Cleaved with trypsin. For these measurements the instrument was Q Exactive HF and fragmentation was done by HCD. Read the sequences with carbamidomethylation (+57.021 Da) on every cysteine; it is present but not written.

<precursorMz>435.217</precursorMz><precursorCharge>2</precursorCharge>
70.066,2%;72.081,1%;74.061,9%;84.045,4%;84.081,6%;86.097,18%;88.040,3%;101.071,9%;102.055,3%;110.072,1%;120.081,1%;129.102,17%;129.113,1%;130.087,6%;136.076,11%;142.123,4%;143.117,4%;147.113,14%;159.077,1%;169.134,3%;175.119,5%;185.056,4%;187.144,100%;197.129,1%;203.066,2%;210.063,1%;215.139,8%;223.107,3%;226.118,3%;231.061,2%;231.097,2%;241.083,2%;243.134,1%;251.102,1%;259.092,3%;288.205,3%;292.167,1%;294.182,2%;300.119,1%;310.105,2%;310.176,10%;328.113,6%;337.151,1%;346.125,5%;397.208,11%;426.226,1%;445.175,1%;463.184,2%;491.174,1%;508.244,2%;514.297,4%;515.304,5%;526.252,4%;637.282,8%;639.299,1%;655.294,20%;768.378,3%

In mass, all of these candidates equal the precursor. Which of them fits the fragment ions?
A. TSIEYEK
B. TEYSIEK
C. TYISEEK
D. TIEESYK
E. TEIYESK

Option D: TIEESYK. Looking at matched b and y ions, we get 2 for A, 3 for B, 2 for C, 7 for D and 4 for E.

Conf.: secure, 99%
Assigned peaks:
- a(1), 74.061
- imm. E-H2O, 84.045
- imm. K-NH3, 84.081
- imm. L/I, 86.097
- imm. E, 102.055
- y(1)-H2O, 129.102
- y(1)-NH3, 130.087
- imm. Y, 136.076
- y(1), 147.113
- a(2), 187.144
- b(2)-H2O, 197.129
- b(2), 215.139
- int. SY-CO, 223.107
- int. EE-CO, 231.097
- int. EE-H2O, 241.083
- int. IE, 243.134
- int. SY, 251.102
- int. EE, 259.092
- y(2)-H2O, 292.167
- y(2), 310.176
- int. EES-H2O, 328.113
- int. EES, 346.125
- y(3), 397.208
- y(4)-H2O, 508.244
- y(4), 526.252
- y(5)-H2O, 637.282
- y(5), 655.294
- y(6), 768.378